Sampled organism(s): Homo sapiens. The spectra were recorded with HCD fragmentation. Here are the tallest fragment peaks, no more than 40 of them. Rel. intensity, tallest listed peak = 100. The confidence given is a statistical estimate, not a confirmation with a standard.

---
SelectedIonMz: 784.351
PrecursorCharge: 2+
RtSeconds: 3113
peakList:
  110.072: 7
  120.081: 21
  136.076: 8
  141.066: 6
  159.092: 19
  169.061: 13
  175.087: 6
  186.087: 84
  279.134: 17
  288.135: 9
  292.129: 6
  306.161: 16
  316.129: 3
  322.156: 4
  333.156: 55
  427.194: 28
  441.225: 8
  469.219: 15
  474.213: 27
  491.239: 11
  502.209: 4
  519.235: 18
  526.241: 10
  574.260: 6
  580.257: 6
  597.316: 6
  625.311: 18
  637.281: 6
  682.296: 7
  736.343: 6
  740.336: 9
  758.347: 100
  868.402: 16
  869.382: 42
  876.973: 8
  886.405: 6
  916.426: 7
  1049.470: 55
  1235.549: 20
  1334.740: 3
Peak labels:
m/z 427.194: y4
m/z 574.260: y5
m/z 758.347: y7
m/z 886.405: y8
m/z 1049.470: y9
m/z 1235.549: y10
m/z 186.087: b2
m/z 333.156: b3
m/z 519.235: b4
m/z 682.296: b5
m/z 740.336: y7-18
m/z 868.402: y8-18
m/z 869.382: y8-17
m/z 169.061: b2-17
m/z 316.129: b3-17
m/z 502.209: b4-17
m/z 491.239: a4
m/z 292.129: YQ internal
m/z 441.225: FHGV internal
m/z 469.219: PSFH internal
m/z 526.241: PSFHG internal
m/z 625.311: PSFHGV internal
m/z 110.072: imm(H)
m/z 120.081: imm(F)
m/z 136.076: imm(Y)
m/z 159.092: imm(W)
Proposed sequence: ANFWYQPSFHGVD
Assignment confidence: 0.99
Modifications: none
Molecular formula: C75H94N18O20
Share of listed intensity explained: 82%
Cleavages seen: 7 of 12
Source protein: Histone-arginine methyltransferase CARM1 (CARM1, Q86X55)
Residues: 310-322
Observed mass: 1566.687 Da
Order taken from the database: A1-N2, P7-S8, H10-D13